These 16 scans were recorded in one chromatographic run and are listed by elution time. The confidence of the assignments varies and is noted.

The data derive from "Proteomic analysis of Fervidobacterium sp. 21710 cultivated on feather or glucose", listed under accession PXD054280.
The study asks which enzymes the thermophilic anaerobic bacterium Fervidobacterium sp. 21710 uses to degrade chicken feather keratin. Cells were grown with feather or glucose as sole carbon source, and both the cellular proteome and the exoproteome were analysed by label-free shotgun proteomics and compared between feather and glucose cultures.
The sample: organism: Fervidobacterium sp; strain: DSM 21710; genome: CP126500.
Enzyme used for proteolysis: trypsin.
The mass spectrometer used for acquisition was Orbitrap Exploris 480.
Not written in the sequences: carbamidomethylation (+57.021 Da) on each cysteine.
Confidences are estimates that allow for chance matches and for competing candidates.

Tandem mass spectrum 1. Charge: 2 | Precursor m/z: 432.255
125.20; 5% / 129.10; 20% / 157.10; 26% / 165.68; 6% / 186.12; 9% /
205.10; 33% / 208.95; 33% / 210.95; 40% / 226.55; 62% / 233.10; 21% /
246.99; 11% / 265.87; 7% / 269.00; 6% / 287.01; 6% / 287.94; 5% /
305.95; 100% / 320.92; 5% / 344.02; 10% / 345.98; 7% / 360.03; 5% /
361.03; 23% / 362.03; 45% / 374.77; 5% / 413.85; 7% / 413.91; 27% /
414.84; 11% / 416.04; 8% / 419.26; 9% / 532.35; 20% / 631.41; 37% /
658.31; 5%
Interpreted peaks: 129.10 y(1)-H2O; 205.10 a(2); 233.10 b(2); 419.26 y(4); 532.35 y(5); 631.41 y(6)
Ranked matches:
#1 TMVLSGKK, highly likely, 90%
PTMs: none; Backbone bonds with an ion: 3 of 7; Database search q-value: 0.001; Protein: Phosphoglucosamine mutase (glmM, A0A7V4KCI6)

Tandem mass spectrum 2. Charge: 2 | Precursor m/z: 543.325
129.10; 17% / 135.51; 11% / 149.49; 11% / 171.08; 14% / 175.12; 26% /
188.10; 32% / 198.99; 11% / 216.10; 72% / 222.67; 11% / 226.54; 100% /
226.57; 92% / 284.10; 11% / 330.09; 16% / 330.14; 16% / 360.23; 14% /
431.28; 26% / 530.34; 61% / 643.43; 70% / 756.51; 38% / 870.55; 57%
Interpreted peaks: 175.12 y(1); 188.10 a(2); 216.10 b(2); 330.14 b(3); 360.23 y(3); 431.28 y(4); 530.34 y(5); 643.43 y(6); 756.51 y(7); 870.55 y(8)
Ranked matches:
#1 NTNLLVAGKR, almost certain, 99%
PTMs: none; Backbone bonds with an ion: 7 of 9; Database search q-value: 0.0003; Protein: Adenosylhomocysteinase (JM64_04700, A0A172T2V4)

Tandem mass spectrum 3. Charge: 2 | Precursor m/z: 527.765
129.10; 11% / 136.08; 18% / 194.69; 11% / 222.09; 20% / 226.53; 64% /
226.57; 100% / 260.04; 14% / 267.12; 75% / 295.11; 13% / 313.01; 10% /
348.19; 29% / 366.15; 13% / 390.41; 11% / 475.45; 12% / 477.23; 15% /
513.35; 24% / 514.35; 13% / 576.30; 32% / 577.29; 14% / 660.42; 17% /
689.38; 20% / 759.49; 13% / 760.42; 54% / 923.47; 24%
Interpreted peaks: 129.10 y(1)-H2O; 136.08 imm(Y); 267.12 a(2); 295.11 b(2); 348.19 y(4); 366.15 b(3); 477.23 y(5); 576.30 y(6); 689.38 y(7); 760.42 y(8); 923.47 y(9)
Ranked matches:
#1 MYAIVESGGK, almost certain, 99%
PTMs: none; Backbone bonds with an ion: 6 of 9; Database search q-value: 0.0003; Protein: Large ribosomal subunit protein bL21 (rplU, A0A172T1J8)

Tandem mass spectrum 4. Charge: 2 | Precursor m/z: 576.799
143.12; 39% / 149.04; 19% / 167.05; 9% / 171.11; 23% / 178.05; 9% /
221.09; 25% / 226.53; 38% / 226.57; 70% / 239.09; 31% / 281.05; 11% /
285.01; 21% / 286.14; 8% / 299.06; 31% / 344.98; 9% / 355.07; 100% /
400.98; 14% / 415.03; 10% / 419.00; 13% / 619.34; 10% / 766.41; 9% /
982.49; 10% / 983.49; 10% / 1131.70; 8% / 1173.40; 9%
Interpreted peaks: 143.12 a(2); 171.11 b(2); 286.14 b(3); 619.34 y(6); 766.41 y(7); 982.49 y(9); 983.49 y(9) iso1
Ranked matches:
#1 AVDTFNSTIGK, highly likely, 90%
PTMs: none; Backbone bonds with an ion: 4 of 10; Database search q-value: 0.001

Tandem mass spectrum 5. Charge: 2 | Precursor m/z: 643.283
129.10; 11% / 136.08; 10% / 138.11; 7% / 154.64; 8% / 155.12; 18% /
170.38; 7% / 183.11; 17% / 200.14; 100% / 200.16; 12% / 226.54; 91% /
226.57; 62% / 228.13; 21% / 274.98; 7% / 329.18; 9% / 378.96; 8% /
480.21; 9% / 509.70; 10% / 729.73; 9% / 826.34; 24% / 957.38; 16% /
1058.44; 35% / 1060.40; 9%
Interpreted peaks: 129.10 y(1)-H2O; 200.14 a(2); 228.13 b(2); 329.18 b(3); 480.21 y(4); 826.34 y(7); 957.38 y(8); 1058.44 y(9)
Ranked matches:
#1 NITMTNMDMSK, highly likely, 90%
PTMs: none; Backbone bonds with an ion: 4 of 10; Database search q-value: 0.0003

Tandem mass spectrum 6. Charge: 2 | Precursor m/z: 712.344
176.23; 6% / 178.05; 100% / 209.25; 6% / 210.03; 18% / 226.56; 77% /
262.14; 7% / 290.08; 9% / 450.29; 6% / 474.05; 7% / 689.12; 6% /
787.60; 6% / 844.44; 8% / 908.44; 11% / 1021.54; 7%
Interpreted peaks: 262.14 y(2); 290.08 b(2); 844.44 y(8)-CH4SO; 908.44 y(8); 1021.54 y(9)
Ranked matches:
#1 ECLITDM(ox)AVLDK, about even, 55%
#2 ECIITDM(ox)AVLDK, less likely, 35%
Leucine and isoleucine cannot be told apart here.

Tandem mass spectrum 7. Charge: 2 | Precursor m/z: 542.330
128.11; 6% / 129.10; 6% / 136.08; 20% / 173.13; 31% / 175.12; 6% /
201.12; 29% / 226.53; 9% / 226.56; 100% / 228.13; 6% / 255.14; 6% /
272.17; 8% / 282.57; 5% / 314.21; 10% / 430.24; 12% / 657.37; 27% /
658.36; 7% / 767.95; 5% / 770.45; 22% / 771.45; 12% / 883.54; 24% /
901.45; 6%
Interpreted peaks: 173.13 a(2); 175.12 y(1); 201.12 b(2); 228.13 int LN; 255.14 y(2)-NH3; 272.17 y(2); 314.21 b(3); 430.24 y(4); 657.37 y(6); 770.45 y(7); 883.54 y(8)
Ranked matches:
#1 SIILNISAPR, almost certain, 99%
PTMs: none; Backbone bonds with an ion: 6 of 9; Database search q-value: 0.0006

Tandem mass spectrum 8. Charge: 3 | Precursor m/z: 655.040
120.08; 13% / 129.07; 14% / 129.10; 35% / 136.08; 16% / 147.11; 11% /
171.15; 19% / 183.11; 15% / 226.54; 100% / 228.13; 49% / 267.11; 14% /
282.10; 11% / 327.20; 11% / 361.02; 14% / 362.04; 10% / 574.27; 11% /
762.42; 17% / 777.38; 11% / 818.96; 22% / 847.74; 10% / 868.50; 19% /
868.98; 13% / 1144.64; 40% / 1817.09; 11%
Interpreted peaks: 120.08 imm(F); 129.07 b(2); 129.10 y(1)-H2O; 136.08 imm(Y); 147.11 y(1); 228.13 b(3); 267.11 int EH; 327.20 b(4); 762.42 y(12)++; 818.96 y(13)++; 868.50 y(14)++; 1144.64 y(9)
Ranked matches:
#1 GAVVILEHPSYVYLFKK, highly likely, 90%
PTMs: none; Backbone bonds with an ion: 6 of 16; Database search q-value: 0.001; Protein: ABC transporter substrate-binding protein (JM64_08795, A0A172T4Z2)

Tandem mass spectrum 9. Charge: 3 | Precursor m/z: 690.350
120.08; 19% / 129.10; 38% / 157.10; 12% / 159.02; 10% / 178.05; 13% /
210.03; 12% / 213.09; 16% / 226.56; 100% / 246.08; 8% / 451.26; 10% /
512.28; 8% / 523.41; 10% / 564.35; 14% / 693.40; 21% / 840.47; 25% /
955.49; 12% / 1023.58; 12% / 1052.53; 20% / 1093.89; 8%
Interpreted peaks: 120.08 imm(F); 129.10 a(2); 157.10 b(2); 213.09 int PD; 451.26 y(3); 564.35 y(4); 693.40 y(5); 840.47 y(6); 955.49 y(7); 1052.53 y(8)
Ranked matches:
#1 GVVNFKEENPDFEIYIR, highly likely, 90%
PTMs: none; Backbone bonds with an ion: 7 of 16; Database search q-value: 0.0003; Protein: Succinate--CoA ligase (ENT78_03925, A0A7V4KCV9)

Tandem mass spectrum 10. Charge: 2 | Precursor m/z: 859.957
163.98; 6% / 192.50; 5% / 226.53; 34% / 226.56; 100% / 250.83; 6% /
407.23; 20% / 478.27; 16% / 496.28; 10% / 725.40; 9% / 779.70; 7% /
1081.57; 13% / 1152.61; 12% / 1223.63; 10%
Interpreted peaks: 407.23 b(4)-H2O; 478.27 b(5)-H2O; 496.28 b(5); 725.40 y(7); 1081.57 y(11); 1152.61 y(12); 1223.63 y(13)
Ranked matches:
#1 (pyro)-QIVTAAADGAIAVEHAAK, about even, 60%

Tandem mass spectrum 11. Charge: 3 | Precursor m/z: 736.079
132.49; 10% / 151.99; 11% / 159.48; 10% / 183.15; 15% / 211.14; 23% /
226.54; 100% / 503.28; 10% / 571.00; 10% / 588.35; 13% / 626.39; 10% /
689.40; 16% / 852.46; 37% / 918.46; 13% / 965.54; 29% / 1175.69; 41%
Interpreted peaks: 183.15 int LP-CO; 211.14 int LP; 588.35 b(5); 689.40 y(6); 852.46 y(7); 918.46 b(8); 965.54 y(8); 1175.69 y(10)
Ranked matches:
#1 FQKIASENLPLIYTVNSLR, about even, 45%
#2 FQKLASENLPLIYTVNSLR, about even, 45%
Leucine and isoleucine cannot be told apart here.

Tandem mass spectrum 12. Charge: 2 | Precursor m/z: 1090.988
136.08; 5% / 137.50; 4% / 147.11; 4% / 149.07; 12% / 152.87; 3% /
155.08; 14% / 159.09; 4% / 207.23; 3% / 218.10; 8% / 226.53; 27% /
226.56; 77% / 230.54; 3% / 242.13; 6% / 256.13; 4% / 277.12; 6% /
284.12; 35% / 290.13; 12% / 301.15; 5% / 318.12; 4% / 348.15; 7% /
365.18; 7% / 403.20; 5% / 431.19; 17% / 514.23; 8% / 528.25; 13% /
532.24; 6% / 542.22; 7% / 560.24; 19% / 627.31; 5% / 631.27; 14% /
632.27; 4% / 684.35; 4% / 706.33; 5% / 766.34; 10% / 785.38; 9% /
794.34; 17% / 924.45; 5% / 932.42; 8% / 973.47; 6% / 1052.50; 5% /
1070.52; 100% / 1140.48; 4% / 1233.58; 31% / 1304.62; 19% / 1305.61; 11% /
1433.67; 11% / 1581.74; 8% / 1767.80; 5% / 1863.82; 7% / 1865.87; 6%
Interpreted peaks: 136.08 imm(Y); 147.11 y(1); 155.08 int PG; 159.09 imm(W); 277.12 int EF; 284.12 int PGE; 290.13 a(2); 318.12 b(2); 348.15 y(3)-NH3; 365.18 y(3); 431.19 int PGEF; 528.25 y(4); 560.24 int PGEFE; 627.31 y(5); 631.27 int PGEFEA; 684.35 y(6); 785.38 y(7); 932.42 y(17)++; 973.47 y(9); 1052.50 y(10)-H2O; 1070.52 y(10); 1233.58 y(11); 1304.62 y(12); 1433.67 y(13); 1863.82 y(17)
Ranked matches:
#1 WMPGEFEAYPSTTGVYSMK, almost certain, 99%
PTMs: none; Backbone bonds with an ion: 12 of 18; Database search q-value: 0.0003

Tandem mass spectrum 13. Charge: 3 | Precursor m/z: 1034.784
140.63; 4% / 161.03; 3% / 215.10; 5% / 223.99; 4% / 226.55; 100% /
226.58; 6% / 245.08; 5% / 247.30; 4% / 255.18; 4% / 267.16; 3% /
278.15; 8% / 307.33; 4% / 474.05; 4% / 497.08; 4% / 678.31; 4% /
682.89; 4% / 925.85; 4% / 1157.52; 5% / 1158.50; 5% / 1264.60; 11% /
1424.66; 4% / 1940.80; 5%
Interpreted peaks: 215.10 b(2); 278.15 y(2); 678.31 y(6); 1157.52 y(20)++; 1264.60 y(11); 1424.66 y(12)
Ranked matches:
#1 VDEATCIGCGVCENLCPDVFKLGDDMK, about even, 60%

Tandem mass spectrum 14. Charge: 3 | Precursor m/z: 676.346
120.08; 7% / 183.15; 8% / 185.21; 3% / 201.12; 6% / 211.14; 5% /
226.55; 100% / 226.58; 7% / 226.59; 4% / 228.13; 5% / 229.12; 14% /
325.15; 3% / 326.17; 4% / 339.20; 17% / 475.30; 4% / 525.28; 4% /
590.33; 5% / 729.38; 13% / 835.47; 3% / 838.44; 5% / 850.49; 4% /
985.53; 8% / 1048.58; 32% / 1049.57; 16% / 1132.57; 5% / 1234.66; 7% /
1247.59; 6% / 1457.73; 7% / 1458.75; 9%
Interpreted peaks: 120.08 imm(F); 201.12 a(2); 229.12 b(2); 729.38 y(12)++; 838.44 y(7); 985.53 y(8); 1132.57 y(9); 1247.59 y(10); 1457.73 y(12)
Ranked matches:
#1 LDGNGIPLDFFSDVYARK, highly likely, 90%
PTMs: none; Backbone bonds with an ion: 6 of 17; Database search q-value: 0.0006

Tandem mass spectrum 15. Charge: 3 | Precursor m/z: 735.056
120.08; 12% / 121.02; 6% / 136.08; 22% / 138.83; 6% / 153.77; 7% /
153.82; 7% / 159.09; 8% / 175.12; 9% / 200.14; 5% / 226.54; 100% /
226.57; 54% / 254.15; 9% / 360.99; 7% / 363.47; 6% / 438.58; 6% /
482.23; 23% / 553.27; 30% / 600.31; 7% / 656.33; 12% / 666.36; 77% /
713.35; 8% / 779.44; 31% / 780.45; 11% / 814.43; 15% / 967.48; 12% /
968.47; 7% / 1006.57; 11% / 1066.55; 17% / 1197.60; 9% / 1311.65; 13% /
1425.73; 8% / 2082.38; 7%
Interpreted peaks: 136.08 imm(Y); 175.12 y(1); 254.15 b(3)-H2O; 482.23 y(4); 553.27 y(5); 656.33 b(13)++; 666.36 y(6); 779.44 y(7); 967.48 b(10); 1006.57 y(9); 1066.55 b(11); 1197.60 b(12); 1311.65 b(13)
Ranked matches:
#1 GTLGTIHATDVMNLILAYSGR, about even, 45%
#2 GTIGTIHATDVMNLILAYSGR, about even, 45%
Leucine and isoleucine cannot be told apart here.

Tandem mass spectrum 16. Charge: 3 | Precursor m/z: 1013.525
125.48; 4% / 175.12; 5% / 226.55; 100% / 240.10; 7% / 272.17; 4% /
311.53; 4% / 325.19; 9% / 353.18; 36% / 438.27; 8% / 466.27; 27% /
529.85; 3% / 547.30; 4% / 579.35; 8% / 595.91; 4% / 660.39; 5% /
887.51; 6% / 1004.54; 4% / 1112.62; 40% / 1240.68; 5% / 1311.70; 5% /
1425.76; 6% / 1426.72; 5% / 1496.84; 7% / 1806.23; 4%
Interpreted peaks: 175.12 y(1); 240.10 b(2); 325.19 a(3); 353.18 b(3); 438.27 a(4); 466.27 b(4); 547.30 y(4); 579.35 b(5); 660.39 y(5); 887.51 y(7); 1112.62 y(9); 1240.68 y(10); 1311.70 y(11); 1425.76 y(12)
Ranked matches:
#1 (pyro)-QQILLQSSMSMLAQANAQPQQVLQLMR, highly likely, 90%
PTMs: cyclisation to pyroglutamate on the N-terminus; Backbone bonds with an ion: 12 of 26; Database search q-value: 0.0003